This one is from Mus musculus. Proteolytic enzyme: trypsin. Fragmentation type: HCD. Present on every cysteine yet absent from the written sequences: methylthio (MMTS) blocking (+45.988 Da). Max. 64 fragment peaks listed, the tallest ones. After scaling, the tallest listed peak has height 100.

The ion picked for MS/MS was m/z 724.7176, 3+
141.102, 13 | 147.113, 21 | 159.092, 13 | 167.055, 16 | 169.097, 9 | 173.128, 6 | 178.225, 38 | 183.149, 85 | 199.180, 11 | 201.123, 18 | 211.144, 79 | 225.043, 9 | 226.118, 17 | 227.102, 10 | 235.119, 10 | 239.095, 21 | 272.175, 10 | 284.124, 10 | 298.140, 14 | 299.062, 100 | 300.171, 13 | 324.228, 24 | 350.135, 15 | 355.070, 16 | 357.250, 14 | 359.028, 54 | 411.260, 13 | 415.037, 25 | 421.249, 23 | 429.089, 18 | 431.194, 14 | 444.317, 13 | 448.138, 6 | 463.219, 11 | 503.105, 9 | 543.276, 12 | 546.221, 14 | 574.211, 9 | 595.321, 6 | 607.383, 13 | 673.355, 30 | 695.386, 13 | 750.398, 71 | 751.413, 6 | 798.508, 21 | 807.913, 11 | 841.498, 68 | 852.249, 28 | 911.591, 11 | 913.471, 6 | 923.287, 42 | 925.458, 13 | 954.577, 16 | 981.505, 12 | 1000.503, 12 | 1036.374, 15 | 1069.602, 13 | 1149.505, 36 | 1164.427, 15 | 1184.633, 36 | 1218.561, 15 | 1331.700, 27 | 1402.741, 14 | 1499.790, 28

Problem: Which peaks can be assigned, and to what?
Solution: internal PA-CO = 141.102, y1 = 147.113, internal PA = 169.097, internal LS-CO = 173.128, a2 = 183.149, internal LS = 201.123, b2 = 211.144, internal PH = 235.119, internal DPA = 284.124, b3 = 324.228, internal SFD = 350.135, b4 = 411.260, y7^2 = 421.249, internal FDPA = 431.194, y4 = 444.317, internal LSFD = 463.219, internal PAFDD = 546.221, y5 = 607.383, b6 = 673.355, internal PHYALL = 695.386, y13^2 = 750.398, y14^2 = 807.913, y7 = 841.498, y8 = 954.577, y17^2 = 981.505, y9 = 1069.602, y10 = 1184.633, b11 = 1218.561, y11 = 1331.700, y12 = 1402.741, y13 = 1499.790

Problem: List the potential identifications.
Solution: PLLSFDPAFDDLPHYALLK
Match confidence: 99%
Other candidates: none close

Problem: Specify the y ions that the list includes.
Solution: y1, y4, y5, y7, y8, y9, y10, y11, y12, y13, y14 and y17.

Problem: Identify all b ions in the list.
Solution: b2, b3, b4, b6 and b11.

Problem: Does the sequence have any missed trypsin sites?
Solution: No.